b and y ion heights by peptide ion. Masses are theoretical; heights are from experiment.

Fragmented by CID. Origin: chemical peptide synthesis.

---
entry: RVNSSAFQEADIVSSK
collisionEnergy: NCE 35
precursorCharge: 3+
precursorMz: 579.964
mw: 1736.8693
peak_mz: [229.130, 234.145, 256.177, 267.168, 308.164, 321.177, 360.200, 370.220, 381.698, 420.245, 424.722, 445.728, 457.252, 488.751, 510.249, 533.329, 544.284, 545.767, 562.285, 603.281, 615.321, 641.320, 648.356, 659.823, 709.357, 719.393, 752.873, 762.389, 791.391, 796.389, 848.436, 890.448, 976.495, 1019.490, 1123.563, 1205.555]
int: [6, 3, 1, 1, 4, 25, 2, 3, 20, 17, 3, 14, 5, 19, 37, 12, 29, 23, 100, 15, 23, 3, 21, 17, 51, 28, 17, 19, 5, 8, 23, 3, 7, 1, 1, 2]
ann: ["b4 2+", "y2", "b2", "y5 2+", "b6 2+", "y3", "y7 2+", "b3", "b7 2+", "y4", "y8 2+", "b8 2+", "b4", "y9 2+", "b9 2+", "y5", "b5", "b10 2+", "y10 2+", "b11 2+", "b6", "y12 2+", "y6", "b12 2+", "b13 2+", "y7", "b14 2+", "b7", "y15 2+", "b15 2+", "y8", "b8", "y9", "b9", "y10", "b11"]

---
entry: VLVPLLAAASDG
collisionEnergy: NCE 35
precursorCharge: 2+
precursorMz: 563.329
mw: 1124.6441
peak_mz: [191.066, 213.160, 278.098, 312.228, 349.135, 409.281, 420.173, 491.210, 522.365, 604.294, 635.449, 706.486, 717.378, 777.523, 814.430, 848.560, 913.499, 935.592, 1026.583, 1050.619]
int: [2, 6, 5, 13, 8, 1, 70, 28, 4, 5, 33, 100, 1, 14, 43, 7, 1, 3, 1, 1]
ann: ["y2", "b2", "y3", "b3", "y4", "b4", "y5", "y6", "b5", "y7", "b6", "b7", "y8", "b8", "y9", "b9", "y10", "b10", "y11", "b11"]

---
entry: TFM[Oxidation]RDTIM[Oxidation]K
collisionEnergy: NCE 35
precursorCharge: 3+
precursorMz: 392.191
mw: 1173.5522
peak_mz: [147.113, 204.120, 249.123, 254.644, 294.148, 334.147, 384.671, 396.159, 407.232, 463.725, 508.280, 514.731, 537.260, 552.260, 623.307, 667.287, 768.334, 779.408, 881.419]
int: [2, 1, 14, 1, 2, 4, 4, 1, 4, 100, 5, 4, 37, 1, 1, 1, 1, 1, 1]
ann: ["y1", "y3 2+", "b2", "y4 2+", "y2", "b5 2+", "b6 2+", "b3", "y3", "y7 2+", "y4", "b8 2+", "y8 2+", "b4", "y5", "b5", "b6", "y6", "b7"]

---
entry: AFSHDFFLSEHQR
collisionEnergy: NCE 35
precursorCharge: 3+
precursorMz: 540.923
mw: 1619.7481
peak_mz: [175.119, 219.113, 220.622, 285.143, 303.178, 306.145, 328.659, 353.153, 385.201, 426.687, 440.236, 443.204, 458.735, 483.229, 532.270, 558.231, 569.279, 589.783, 591.267, 656.311, 658.313, 659.796, 701.829, 705.299, 723.826, 769.395, 852.367, 916.464, 965.452, 1052.484, 1063.532, 1178.559, 1181.526]
int: [1, 4, 5, 2, 7, 1, 10, 1, 6, 3, 16, 2, 3, 4, 21, 5, 13, 16, 1, 32, 27, 7, 100, 5, 6, 8, 14, 2, 6, 1, 2, 2, 2]
ann: ["y1", "b2", "y3 2+", "y4 2+", "y2", "b3", "y5 2+", "b6 2+", "y6 2+", "b7 2+", "y3", "b4", "y7 2+", "b8 2+", "y8 2+", "b5", "y4", "y9 2+", "b10 2+", "y5", "y10 2+", "b11 2+", "y11 2+", "b6", "b12 2+", "y6", "b7", "y7", "b8", "b9", "y8", "y9", "b10"]

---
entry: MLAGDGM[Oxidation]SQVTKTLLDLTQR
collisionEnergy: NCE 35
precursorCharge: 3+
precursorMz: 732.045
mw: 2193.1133
peak_mz: [245.132, 259.158, 303.178, 316.169, 373.190, 373.214, 404.225, 480.280, 488.217, 517.309, 544.327, 545.239, 594.851, 618.292, 632.336, 644.385, 668.815, 692.274, 708.414, 725.357, 745.420, 751.930, 779.306, 781.899, 839.413, 853.959, 858.504, 895.955, 907.365, 911.472, 939.983, 946.479, 959.552, 975.502, 1006.433, 1010.508, 1032.044, 1087.647, 1107.481, 1188.695, 1235.576, 1287.763, 1336.624, 1415.822, 1562.792]
int: [5, 1, 2, 3, 2, 2, 6, 1, 3, 11, 4, 3, 5, 4, 21, 6, 9, 4, 5, 1, 36, 6, 2, 7, 7, 8, 6, 3, 2, 8, 28, 6, 9, 100, 4, 3, 5, 1, 2, 1, 1, 1, 1, 1, 1]
ann: ["b2", "y4 2+", "y2", "b3", "b4", "y6 2+", "y3", "y8 2+", "b5", "y4", "y9 2+", "b6", "y10 2+", "b12 2+", "y5", "y11 2+", "b13 2+", "b7", "y12 2+", "b14 2+", "y6", "y13 2+", "b8", "b15 2+", "b16 2+", "y15 2+", "y7", "b17 2+", "b9", "y16 2+", "y17 2+", "b18 2+", "y8", "y18 2+", "b10", "b19 2+", "y19 2+", "y9", "b11", "y10", "b12", "y11", "b13", "y12", "b15"]

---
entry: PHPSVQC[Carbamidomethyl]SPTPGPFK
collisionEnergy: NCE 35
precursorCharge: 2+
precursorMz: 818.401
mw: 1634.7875
peak_mz: [235.119, 294.181, 332.172, 372.208, 391.234, 419.204, 447.200, 448.255, 495.727, 495.739, 518.272, 545.308, 546.251, 559.769, 594.777, 609.303, 623.288, 646.331, 646.356, 701.345, 743.409, 745.348, 769.875, 806.361, 830.441, 893.393, 990.446, 990.471, 1091.494, 1118.530, 1188.547, 1217.598, 1245.568, 1304.630, 1342.621, 1401.683, 1489.689, 1538.742]
int: [10, 1, 1, 1, 1, 1, 1, 1, 1, 1, 2, 15, 3, 1, 1, 1, 1, 5, 5, 81, 5, 3, 12, 2, 4, 2, 7, 7, 7, 9, 1, 4, 1, 4, 1, 100, 1, 1]
ann: ["b2", "y2", "b3", "y7 2+", "y3", "b4", "b8 2+", "y4", "b9 2+", "y9 2+", "b5", "y5", "b10 2+", "y10 2+", "b11 2+", "y11 2+", "b12 2+", "b6", "y6", "y13 2+", "y7", "b14 2+", "y14 2+", "b7", "y8", "b8", "b9", "y9", "b10", "y10", "b11", "y11", "b12", "y12", "b13", "y13", "b14", "y14"]

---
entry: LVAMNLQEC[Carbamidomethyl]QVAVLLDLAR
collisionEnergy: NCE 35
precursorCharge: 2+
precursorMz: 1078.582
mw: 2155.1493
peak_mz: [359.240, 415.237, 474.267, 485.308, 529.280, 549.338, 587.351, 629.353, 642.364, 700.435, 757.903, 770.423, 799.504, 870.541, 871.467, 899.466, 969.609, 972.506, 1059.496, 1097.668, 1187.555, 1257.698, 1286.623, 1357.660, 1386.741, 1456.729, 1514.800, 1569.813, 1627.884, 1682.897, 1741.927, 1797.924, 1872.967, 1911.008, 1944.004, 1982.045]
int: [8, 1, 25, 1, 2, 1, 28, 1, 5, 100, 1, 4, 34, 50, 17, 5, 16, 11, 3, 13, 7, 36, 21, 16, 38, 34, 31, 10, 10, 11, 8, 2, 1, 2, 1, 3]
ann: ["y3", "b4", "y4", "y9 2+", "b5", "y10 2+", "y5", "y11 2+", "b6", "y6", "y13 2+", "b7", "y7", "y8", "y15 2+", "b8", "y9", "y17 2+", "b9", "y10", "b10", "y11", "b11", "b12", "y12", "b13", "y13", "b14", "y14", "b15", "y15", "b16", "y16", "b17", "y17", "b18"]

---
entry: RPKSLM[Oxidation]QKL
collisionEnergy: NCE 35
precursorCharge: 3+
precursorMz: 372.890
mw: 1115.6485
peak_mz: [127.584, 132.102, 191.632, 235.148, 254.161, 260.197, 291.690, 324.691, 365.207, 368.207, 382.256, 388.255, 429.237, 432.255, 469.288, 480.781, 493.284, 535.291, 582.372, 648.375, 729.408, 735.407, 857.466, 863.502, 960.555]
int: [1, 20, 1, 5, 39, 7, 9, 9, 4, 1, 46, 13, 15, 10, 4, 15, 100, 22, 3, 3, 5, 3, 5, 1, 1]
ann: ["b2 2+", "y1", "b3 2+", "b4 2+", "b2", "y2", "b5 2+", "y5 2+", "b6 2+", "y6 2+", "b3", "y3", "b7 2+", "y7 2+", "b4", "y8 2+", "b8 2+", "y4", "b5", "y5", "b6", "y6", "b7", "y7", "y8"]